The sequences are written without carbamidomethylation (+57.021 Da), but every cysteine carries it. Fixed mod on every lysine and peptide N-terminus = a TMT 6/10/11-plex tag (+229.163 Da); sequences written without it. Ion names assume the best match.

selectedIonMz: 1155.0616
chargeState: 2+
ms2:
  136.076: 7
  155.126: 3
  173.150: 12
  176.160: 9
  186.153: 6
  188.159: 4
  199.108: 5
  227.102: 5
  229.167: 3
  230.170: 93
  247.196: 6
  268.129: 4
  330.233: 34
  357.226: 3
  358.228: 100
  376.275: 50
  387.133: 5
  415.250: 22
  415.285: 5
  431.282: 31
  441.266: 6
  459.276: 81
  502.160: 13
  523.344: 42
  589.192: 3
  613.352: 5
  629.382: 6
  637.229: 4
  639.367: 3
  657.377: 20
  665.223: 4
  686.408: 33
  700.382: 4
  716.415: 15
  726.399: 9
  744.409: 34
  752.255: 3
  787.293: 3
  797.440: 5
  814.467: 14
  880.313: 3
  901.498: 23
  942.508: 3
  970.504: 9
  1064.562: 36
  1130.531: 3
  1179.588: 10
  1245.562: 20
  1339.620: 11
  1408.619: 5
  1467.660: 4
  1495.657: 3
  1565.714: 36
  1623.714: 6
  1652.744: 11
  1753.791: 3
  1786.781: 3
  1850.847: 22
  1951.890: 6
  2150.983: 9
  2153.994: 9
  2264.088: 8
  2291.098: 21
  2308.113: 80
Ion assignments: 376.275 -> y1 +K, 523.344 -> y2 +F, 686.408 -> y3 +Y, 814.467 -> y4 +Q, 901.498 -> y5 +S, 1064.562 -> y6 +Y, 1179.588 -> y7 +D, 1339.620 -> y8 +C, 1565.714 -> y10 +PE, 1652.744 -> y11 +S, 1753.791 -> y12 +T, 1850.847 -> y13 +P, 1951.890 -> y14 +T, 358.228 -> b1 +Q, 459.276 -> b2 +T, 657.377 -> b4 +PT, 744.409 -> b5 +S, 970.504 -> b7 +PE, 1130.531 -> b8 +C, 1245.562 -> b9 +D, 1408.619 -> b10 +Y, 1495.657 -> b11 +S, 1623.714 -> b12 +Q, 1786.781 -> b13 +Y, 797.440 -> y4-NH3, 441.266 -> b2-H2O, 639.367 -> b4-H2O, 726.399 -> b5-H2O, 330.233 -> a1, 431.282 -> a2, 629.382 -> a4, 716.415 -> a5, 942.508 -> a7, 1467.660 -> a11, 199.108 -> int TP, 227.102 -> int PE, 387.133 -> int PEC, 502.160 -> int PECD, 665.223 -> int PECDY, 752.255 -> int PECDYS, 136.076 -> imm Y, 230.170 -> tag ion
Top hit: QTPTSPECDYSQYFK [0.99]
PTMs: only the fixed ones
Chemical formula: C97[13C]8H155N21[15N]2O33S
Error: -0.0 ppm
Intensity explained: 79%
Bond coverage: 13 of 14
Observed mass: 2308.109 Da
Residues the ladder does not order: P6-E7

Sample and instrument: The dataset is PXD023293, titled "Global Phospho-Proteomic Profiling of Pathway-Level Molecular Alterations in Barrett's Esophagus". Sampled organism(s): Homo sapiens. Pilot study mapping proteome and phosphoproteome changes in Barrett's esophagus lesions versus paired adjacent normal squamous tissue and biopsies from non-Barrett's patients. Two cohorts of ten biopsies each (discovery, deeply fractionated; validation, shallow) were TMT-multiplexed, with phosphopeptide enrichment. The sample: material: esophageal biopsy; multiplexed: Barrett's esophagus, paired adjacent normal and non-Barrett's control biopsies. Protease: trypsin. Spectra from Q Exactive HF-X. Multiply charged fragments may be listed at their singly charged m/z, since the data were charge-deconvoluted.